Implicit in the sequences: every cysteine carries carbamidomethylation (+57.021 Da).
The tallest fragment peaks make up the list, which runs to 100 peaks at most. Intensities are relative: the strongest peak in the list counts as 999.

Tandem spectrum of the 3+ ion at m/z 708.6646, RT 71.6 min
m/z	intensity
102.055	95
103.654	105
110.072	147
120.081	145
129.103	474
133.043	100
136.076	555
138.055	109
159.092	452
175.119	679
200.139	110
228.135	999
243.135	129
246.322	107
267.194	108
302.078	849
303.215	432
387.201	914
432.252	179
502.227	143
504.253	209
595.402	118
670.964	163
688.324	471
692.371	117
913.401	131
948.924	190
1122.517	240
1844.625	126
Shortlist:
1) LNVCKEEEDWEM[+15.9949]IEKR, 90%
Modified residues: oxidation on M12
Molecular formula: C89H142N24O32S2
Share of listed intensity explained: 48%
Cleavages seen: 8 of 15
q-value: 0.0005
Explained peaks: 175.119 -> y1, 303.215 -> y2, 432.252 -> y3, 692.371 -> y5, 504.253 -> y7++, 1122.517 -> y8, 948.924 -> y14++, 670.964 -> y15+++, 228.135 -> b2, 200.139 -> a2, 243.135 -> internal IE, 102.055 -> imm(E), 133.043 -> imm(C(cam)), 159.092 -> imm(W)

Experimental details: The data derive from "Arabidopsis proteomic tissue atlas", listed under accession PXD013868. In terms of species, the sample is from Arabidopsis thaliana. Recorded for this sample: strain: Columbia-0; genotype: wild type. The sample was digested using trypsin. Mass spectrometer: Q Exactive HF. Fragmentation method: HCD.